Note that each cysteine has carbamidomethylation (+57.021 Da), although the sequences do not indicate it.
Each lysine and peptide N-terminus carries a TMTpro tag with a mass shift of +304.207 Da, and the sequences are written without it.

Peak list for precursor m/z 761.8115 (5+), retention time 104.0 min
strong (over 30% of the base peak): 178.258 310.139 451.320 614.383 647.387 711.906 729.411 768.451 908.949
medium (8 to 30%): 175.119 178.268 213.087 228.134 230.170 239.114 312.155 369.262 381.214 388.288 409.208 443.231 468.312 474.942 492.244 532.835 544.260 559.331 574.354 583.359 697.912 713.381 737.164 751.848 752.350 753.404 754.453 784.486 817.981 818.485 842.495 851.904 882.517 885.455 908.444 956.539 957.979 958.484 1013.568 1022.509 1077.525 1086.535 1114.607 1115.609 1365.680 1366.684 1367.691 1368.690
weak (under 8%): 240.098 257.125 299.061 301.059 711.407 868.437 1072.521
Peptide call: KPTETQELVQQVLSLATQDSDNPDLRDR
Confidence: 99%
Modifications: only the fixed ones | Chemical formula: C149[13C]14H272N42[15N]4O57 | Calculated monoisotopic mass: 3804.0151 Da | Intensity explained: 44% | Backbone bonds with an ion: 16 of 27 | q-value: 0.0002 | From protein: AP-1 complex subunit beta-1 (Ap1b1, O35643) | Location: 495-522 | Organism: Mus musculus | Neutral mass: 3804.021 Da | Residues whose order the peaks leave open: P2-T3, S14-L15, A16-D19, S20-D21, N22-D24, L25-D27
Ion assignments:
- 711.906: b7++
- 768.451: b8++
- 908.949: y16++ 13C
- 647.387: b6++
- 908.444: y16++
- 818.485: b9++ 13C
- 532.835: b4++
- 817.981: b9++
- 851.904: y15++
- 583.359: b5++
- 958.484: y17++ 13C
- 752.350: y13++ 13C
- 369.262: b1++
- 443.231: y7++
- 175.119: y1
- 885.455: y7
- 753.404: y6-H2O
- 751.848: y13++
- 957.979: y17++
- 559.331: y4
- 1077.525: y19-NH3++
- 468.312: b3++
- 574.354: b5-H2O++
- 544.260: y9++

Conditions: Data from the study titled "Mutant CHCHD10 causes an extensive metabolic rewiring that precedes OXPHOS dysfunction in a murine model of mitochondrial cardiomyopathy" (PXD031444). Source organism: Mus musculus. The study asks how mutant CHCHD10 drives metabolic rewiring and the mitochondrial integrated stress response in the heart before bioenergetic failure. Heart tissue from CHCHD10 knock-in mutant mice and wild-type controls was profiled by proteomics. The sample: material: heart. The digestion used trypsin. How were the spectra acquired? On Orbitrap Fusion Lumos, using HCD.